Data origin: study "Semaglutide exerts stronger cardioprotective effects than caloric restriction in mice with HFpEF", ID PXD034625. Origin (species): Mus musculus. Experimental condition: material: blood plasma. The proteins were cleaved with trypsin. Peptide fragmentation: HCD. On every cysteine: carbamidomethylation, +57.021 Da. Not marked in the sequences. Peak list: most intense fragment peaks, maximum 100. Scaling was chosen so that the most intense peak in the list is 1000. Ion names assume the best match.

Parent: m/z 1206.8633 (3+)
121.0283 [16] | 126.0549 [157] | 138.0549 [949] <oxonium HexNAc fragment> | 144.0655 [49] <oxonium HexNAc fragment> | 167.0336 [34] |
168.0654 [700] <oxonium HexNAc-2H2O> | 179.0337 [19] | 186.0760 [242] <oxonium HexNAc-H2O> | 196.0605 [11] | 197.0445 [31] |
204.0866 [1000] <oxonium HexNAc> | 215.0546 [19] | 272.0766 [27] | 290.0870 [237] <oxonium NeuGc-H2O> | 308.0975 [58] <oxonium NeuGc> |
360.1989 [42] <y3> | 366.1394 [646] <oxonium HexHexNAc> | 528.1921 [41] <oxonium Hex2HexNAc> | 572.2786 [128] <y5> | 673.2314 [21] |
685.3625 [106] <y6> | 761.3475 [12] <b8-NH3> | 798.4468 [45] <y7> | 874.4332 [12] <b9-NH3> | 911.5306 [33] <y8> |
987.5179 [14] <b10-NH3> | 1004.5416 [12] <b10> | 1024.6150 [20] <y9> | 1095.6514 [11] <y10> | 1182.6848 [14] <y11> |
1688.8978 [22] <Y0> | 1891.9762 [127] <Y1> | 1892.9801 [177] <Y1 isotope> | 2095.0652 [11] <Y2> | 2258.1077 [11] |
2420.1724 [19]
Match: YTGN(+1929.67)ASALLILPDQGR, 90%
Mods: an N-glycan of composition HexNAc4Hex5NeuGc1 on N4
Formula: C147H240N26O78
Monoisotopic mass: 3617.5613 Da
Intensity explained: 93%
Bonds covered: 8 of 15
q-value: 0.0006
Protein: Serine protease inhibitor A3K (Serpina3k, P07759)
Protein positions: 267-282
Taxon: Mus musculus
Order not fixed by the main ion series: Y1-A5, P12-D13, Q14-R16